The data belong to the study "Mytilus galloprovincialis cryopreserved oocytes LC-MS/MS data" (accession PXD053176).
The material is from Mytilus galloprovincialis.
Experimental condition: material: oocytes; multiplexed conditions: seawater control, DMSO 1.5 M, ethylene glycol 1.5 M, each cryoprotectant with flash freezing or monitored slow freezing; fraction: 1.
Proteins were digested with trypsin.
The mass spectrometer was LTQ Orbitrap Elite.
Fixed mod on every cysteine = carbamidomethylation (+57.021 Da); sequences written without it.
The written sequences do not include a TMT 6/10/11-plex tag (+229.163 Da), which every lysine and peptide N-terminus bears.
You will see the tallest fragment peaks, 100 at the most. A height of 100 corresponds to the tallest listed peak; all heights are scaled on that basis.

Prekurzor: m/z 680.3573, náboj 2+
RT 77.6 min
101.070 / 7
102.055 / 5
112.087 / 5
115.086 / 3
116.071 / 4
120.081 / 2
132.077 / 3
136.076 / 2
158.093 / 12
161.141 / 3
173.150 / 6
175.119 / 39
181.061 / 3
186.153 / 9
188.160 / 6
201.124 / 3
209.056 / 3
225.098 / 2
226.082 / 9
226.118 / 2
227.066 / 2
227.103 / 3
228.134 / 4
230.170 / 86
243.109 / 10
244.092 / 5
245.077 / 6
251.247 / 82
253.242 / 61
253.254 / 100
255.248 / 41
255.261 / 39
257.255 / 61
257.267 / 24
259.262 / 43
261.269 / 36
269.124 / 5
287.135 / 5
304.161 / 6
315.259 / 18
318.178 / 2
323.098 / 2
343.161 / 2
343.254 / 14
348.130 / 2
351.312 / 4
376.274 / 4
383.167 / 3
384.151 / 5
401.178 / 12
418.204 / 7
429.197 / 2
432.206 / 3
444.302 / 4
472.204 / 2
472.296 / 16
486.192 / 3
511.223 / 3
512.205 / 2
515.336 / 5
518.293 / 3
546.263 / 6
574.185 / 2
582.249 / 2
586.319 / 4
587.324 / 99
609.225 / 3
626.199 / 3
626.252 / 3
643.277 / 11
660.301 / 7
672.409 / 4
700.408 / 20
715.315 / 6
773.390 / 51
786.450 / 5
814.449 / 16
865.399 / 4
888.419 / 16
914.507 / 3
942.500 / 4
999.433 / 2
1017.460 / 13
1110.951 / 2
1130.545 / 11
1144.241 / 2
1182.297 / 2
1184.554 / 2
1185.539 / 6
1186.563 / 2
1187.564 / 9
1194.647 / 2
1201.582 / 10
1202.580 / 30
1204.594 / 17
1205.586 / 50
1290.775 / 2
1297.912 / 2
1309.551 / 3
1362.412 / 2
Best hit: IEDINQNER
Probability correct: 0.99
Molecular formula: C53[13C]4H95N16[15N]O21
Theoretical neutral mass: 1358.6993 Da
Precursor mass error: +0.6 ppm
Matched intensity: 38%
Protein match: long-chain-fatty-acid--CoA ligase (MGAL_10B048638, A0A8B6BSQ7)
Observed mass: 1358.700 Da
Matched peaks:
immonium Q 101.070
immonium E 102.055
immonium R-NH3 112.087
y1-NH3 158.093
y1 175.119
intact tag 230.170
y2-NH3 287.135
y2 304.161
a1 315.259
internal-DIN 343.161
b1 343.254
y3-NH3 401.178
y3 418.204
a2 444.302
internal-EDIN 472.204
b2 472.296
internal-NQNE 486.192
y4 546.263
b3 587.324
y5-NH3 643.277
y5 660.301
a4 672.409
b4 700.408
y6 773.390
a5 786.450
b5 814.449
y7 888.419
b6 942.500
y8 1017.460